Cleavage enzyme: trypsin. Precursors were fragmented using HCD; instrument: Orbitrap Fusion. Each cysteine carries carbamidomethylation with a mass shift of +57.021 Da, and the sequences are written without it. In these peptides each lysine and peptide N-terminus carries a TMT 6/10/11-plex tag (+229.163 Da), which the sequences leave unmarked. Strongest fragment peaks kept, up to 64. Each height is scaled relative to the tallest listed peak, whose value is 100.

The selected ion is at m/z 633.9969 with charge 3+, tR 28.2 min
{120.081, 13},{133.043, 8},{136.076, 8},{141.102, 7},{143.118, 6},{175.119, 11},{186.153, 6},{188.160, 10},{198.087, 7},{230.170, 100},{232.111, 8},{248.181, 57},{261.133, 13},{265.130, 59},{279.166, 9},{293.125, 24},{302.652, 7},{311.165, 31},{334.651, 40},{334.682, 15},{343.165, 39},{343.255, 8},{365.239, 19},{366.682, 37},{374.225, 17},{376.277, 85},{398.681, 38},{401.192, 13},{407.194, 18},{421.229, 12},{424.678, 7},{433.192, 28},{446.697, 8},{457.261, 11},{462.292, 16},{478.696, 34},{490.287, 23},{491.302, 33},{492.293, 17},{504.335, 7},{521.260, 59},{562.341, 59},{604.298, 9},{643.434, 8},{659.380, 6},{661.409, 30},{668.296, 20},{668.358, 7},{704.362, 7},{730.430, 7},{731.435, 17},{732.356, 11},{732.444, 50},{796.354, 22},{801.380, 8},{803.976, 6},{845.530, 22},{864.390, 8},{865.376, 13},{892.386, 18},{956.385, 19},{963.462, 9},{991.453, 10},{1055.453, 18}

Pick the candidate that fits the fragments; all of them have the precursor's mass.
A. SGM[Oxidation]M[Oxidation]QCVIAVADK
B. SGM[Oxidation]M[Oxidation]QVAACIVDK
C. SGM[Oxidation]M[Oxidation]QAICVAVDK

Selected: A, SGM[Oxidation]M[Oxidation]QCVIAVADK.

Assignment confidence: very strong, 99%
Assignments:
m/z 133.04: immonium C(cam)
m/z 230.17: tag ion
m/z 374.23: b2+
m/z 376.28: y1+
m/z 457.26: b3-CH4SO+
m/z 491.30: y2+
m/z 521.26: b3+
m/z 562.34: y3+
m/z 604.30: b4-CH4SO+
m/z 661.41: y4+
m/z 668.30: b4+
m/z 732.36: b5-CH4SO+
m/z 732.44: y5+
m/z 796.35: b5+
m/z 845.53: y6+
m/z 892.39: b6-CH4SO+
m/z 956.39: b6+
m/z 991.45: b7-CH4SO+
m/z 1055.45: b7+